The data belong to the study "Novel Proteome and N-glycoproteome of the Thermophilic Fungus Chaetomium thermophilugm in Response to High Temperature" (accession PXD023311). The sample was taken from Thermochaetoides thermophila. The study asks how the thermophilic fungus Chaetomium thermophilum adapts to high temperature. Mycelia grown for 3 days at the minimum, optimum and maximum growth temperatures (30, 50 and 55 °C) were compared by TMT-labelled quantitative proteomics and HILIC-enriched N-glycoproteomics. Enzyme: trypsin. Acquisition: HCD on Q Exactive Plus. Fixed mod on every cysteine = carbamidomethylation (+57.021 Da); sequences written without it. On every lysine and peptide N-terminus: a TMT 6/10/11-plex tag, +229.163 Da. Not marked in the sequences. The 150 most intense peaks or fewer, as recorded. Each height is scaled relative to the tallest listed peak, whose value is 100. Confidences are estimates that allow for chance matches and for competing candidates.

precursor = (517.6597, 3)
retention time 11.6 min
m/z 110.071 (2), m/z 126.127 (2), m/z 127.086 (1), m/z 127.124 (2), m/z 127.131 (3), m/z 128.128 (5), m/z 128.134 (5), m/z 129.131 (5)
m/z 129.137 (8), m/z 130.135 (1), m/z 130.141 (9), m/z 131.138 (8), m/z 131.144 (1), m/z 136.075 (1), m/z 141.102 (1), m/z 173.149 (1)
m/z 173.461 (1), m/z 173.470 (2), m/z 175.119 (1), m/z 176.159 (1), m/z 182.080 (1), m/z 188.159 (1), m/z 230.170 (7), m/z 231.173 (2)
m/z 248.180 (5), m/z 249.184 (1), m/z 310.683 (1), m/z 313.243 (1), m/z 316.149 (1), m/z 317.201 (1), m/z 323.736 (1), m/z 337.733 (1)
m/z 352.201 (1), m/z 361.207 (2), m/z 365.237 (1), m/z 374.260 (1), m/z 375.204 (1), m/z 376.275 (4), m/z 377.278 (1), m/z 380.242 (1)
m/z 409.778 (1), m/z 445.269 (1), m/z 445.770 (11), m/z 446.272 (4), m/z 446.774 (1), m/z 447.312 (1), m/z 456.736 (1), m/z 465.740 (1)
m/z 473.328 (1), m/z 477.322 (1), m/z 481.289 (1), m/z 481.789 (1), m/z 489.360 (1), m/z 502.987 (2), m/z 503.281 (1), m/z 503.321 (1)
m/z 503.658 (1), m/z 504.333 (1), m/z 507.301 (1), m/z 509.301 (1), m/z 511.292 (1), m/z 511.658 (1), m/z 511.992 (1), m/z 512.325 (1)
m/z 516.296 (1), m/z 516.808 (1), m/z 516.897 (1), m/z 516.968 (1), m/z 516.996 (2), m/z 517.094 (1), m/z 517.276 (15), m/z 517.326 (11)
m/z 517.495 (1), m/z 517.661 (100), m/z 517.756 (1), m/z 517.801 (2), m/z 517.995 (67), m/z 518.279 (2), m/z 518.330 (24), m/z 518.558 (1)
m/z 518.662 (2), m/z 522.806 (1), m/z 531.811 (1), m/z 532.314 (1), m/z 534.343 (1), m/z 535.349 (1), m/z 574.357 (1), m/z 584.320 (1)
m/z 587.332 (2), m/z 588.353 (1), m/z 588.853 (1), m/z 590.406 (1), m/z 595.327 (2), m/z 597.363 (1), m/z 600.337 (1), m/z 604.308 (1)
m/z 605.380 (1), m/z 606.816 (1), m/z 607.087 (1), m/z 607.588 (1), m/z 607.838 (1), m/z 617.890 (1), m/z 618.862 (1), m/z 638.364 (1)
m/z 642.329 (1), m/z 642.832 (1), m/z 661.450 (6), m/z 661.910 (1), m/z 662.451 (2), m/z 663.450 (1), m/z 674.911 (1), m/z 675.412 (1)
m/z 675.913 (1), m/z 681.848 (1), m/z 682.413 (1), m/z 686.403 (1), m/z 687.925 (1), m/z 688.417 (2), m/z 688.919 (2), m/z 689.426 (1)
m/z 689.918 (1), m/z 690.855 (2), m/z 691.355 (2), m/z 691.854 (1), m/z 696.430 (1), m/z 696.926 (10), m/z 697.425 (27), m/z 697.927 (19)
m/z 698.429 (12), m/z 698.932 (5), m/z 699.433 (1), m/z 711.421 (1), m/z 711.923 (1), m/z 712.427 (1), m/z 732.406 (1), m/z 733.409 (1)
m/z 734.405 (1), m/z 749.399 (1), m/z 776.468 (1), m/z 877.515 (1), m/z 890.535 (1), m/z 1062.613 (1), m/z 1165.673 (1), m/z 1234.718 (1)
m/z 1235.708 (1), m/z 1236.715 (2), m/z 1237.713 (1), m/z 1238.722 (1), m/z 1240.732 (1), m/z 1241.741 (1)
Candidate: SKTDATLK
Probability: 0.99
Precursor mass error: -4.8 ppm
Organism: Chaetomium thermophilum
Order not shown by the fragments: none
Annotation: 376.275 [y1]; 489.360 [y2]; 590.406 [y3]; 776.468 [y5]; 877.515 [y6]; 617.890 [y7^2]; 317.201 [b1]; 337.733 [b2^2]; 890.535 [b4]; 445.770 [b4^2]; 481.289 [b5^2]; 1062.613 [b6]; 531.811 [b6^2]; 588.353 [b7^2]; 522.806 [b6-18^2]; 511.658 [prec-18^3]; 517.661 [prec^3]; 230.170 [whole tag]; 126.127 [reporter]; 127.124 [reporter]; 127.131 [reporter]; 128.128 [reporter]; 128.134 [reporter]; 129.131 [reporter]; 129.137 [reporter]; 130.135 [reporter]; 130.141 [reporter]; 131.138 [reporter]; 131.144 [reporter]; 231.173 [whole tag 13C]; 377.278 [y1 13C]; 446.272 [b4^2 13C]; 446.774 [b4^2 13C2]; 481.789 [b5^2 13C]; 511.992 [prec-18^3 13C]; 512.325 [prec-18^3 13C2]; 517.995 [prec^3 13C]; 518.330 [prec^3 13C2]; 518.662 [prec^3 13C3]; 532.314 [b6^2 13C]; 588.853 [b7^2 13C]